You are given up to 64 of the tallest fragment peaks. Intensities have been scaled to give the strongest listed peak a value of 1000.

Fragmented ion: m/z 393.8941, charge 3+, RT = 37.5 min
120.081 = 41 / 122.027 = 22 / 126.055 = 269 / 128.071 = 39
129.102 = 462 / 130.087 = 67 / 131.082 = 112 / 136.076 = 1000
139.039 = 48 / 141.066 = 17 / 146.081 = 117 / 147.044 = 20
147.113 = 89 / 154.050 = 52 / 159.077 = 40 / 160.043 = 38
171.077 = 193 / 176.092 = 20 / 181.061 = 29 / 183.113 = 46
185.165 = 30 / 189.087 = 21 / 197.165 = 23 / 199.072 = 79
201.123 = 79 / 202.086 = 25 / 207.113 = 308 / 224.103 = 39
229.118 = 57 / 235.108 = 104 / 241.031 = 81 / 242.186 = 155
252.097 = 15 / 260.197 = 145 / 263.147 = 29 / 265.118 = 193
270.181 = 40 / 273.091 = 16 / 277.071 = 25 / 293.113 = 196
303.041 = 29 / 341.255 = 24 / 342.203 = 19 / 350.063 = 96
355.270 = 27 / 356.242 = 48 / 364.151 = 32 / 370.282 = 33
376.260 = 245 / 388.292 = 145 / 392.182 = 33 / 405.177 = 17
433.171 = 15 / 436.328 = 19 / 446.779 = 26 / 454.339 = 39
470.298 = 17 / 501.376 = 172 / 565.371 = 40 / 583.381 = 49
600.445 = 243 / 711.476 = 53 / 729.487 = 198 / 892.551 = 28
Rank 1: ESAYEVIKLK - firm, 99%
PTMs: none | Elemental formula: C54H90N12O17 | Calculated mass: 1178.6547 Da | Precursor error: +4.9 ppm | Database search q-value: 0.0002 | Measured neutral mass: 1178.660 Da | Residues whose order the peaks leave open: E1-A3
Ion assignments: 147.113 [y1], 260.197 [y2], 388.292 [y3], 501.376 [y4], 600.445 [y5], 729.487 [y6], 892.551 [y7], 446.779 [y7^2], 129.102 [y1-H2O], 130.087 [y1-NH3], 242.186 [y2-H2O], 370.282 [y3-H2O], 711.476 [y6-H2O], 356.242 [y6-H2O^2], 199.072 [b2-H2O], 433.171 [b4-H2O], 189.087 [a2], 341.255 [VIK internal], 342.203 [EVI internal], 355.270 [IKL internal], 364.151 [AYE internal], 392.182 [YEV internal], 454.339 [VIKL internal], 470.298 [EVIK internal], 136.076 [immonium Y]

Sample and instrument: Material from Homo sapiens was analysed. Conditioned medium collected 24 h after 10 µM forskolin stimulation; 10 kDa filtrate peptides desalted by C18 and SCX STAGE tips; nano-LC on Poroshell C18 (95 min gradient), Orbitrap HF-X, data-dependent top-15 HCD. Sample conditions: material: organoid conditioned medium; treatment: forskolin; dose: 10 µM; time: 24 h secretion after 5 days differentiation; extract: 10 kDa filtrate, endogenous peptides. Cleaved with trypsin. Which fragmentation method? HCD.